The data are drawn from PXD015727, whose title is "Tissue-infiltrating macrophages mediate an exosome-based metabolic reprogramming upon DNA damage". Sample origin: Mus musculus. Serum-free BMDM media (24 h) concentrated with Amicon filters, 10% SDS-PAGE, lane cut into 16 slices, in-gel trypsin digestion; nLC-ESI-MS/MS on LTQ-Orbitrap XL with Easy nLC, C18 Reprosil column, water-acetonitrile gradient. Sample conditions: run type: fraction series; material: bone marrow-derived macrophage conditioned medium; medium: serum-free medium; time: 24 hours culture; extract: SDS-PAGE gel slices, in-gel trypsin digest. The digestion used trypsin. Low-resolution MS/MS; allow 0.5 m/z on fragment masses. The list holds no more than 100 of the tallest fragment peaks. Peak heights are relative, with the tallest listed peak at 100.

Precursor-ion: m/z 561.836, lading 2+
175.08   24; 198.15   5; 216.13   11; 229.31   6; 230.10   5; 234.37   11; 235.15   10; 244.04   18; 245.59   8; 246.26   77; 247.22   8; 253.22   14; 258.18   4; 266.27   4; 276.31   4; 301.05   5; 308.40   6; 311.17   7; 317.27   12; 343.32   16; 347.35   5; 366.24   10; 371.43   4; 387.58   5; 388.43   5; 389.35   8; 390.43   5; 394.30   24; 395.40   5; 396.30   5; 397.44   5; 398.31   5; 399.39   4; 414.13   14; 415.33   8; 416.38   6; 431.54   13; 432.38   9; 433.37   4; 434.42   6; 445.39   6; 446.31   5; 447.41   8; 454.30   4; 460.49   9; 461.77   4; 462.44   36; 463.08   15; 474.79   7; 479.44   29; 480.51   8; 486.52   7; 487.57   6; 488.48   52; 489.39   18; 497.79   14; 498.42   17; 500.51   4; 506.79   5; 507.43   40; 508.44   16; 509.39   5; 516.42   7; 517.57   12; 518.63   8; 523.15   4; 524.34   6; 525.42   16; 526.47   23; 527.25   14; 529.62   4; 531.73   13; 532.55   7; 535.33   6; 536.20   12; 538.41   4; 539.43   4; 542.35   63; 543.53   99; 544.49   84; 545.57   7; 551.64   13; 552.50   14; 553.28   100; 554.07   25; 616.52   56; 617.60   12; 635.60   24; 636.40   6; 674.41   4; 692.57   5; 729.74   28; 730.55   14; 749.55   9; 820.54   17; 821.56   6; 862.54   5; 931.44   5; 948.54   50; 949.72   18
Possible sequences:
* AGAH(+57.02)LKGGAKR: fair
Neutral mass: 1121.657 Da
Marked peaks: 175.08 = y1+; 366.24 = a4+; 394.30 = b4+; 395.40 = b4+ 13C; 431.54 = y4+; 462.44 = y8++; 488.48 = y5+; 507.43 = b5+; 508.44 = b5+ 13C; 526.47 = y10++; 553.28 = precursor-H2O++; 616.52 = y6+; 617.60 = y6+ 13C; 635.60 = b6+; 674.41 = b7-H2O+; 692.57 = b7+; 729.74 = y7+; 730.55 = y7+ 13C; 749.55 = b8+; 820.54 = b9+; 821.56 = b9+ 13C; 948.54 = b10+; 949.72 = b10+ 13C